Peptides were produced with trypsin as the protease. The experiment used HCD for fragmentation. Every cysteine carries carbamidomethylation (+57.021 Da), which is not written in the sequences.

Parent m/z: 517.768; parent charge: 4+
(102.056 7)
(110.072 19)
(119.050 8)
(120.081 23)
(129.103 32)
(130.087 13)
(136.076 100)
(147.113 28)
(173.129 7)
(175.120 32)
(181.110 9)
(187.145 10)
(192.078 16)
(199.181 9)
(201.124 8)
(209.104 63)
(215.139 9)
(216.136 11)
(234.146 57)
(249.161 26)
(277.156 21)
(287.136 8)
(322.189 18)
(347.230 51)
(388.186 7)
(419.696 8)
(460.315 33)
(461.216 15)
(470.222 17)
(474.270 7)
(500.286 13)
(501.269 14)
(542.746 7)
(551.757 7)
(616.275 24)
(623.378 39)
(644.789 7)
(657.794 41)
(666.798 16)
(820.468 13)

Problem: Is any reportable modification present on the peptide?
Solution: No.

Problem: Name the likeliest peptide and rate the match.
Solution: AHLEYSHTYETLYILSK (99%)

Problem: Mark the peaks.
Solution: 147.113 = y1, 234.146 = y2, 347.230 = y3, 460.315 = y4, 623.378 = y5, 209.104 = b2, 322.189 = b3, 419.696 = b7^2+, 470.222 = b8^2+, 551.757 = b9^2+, 616.275 = b10^2+, 666.798 = b11^2+, 129.103 = y1-H2O, 130.087 = y1-NH3, 216.136 = y2-H2O, 461.216 = b8-H2O^2+, 542.746 = b9-H2O^2+, 657.794 = b11-H2O^2+, 181.110 = a2, 173.129 = int LS-CO, 187.145 = int TL-CO, 201.124 = int LS, 215.139 = int TL, 249.161 = int LY-CO, 277.156 = int LY, 102.056 = immonium E, 110.072 = immonium H, 136.076 = immonium Y

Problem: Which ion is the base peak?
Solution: m/z: 136.076 | Ion: immonium Y | Description: the immonium ion of tyrosine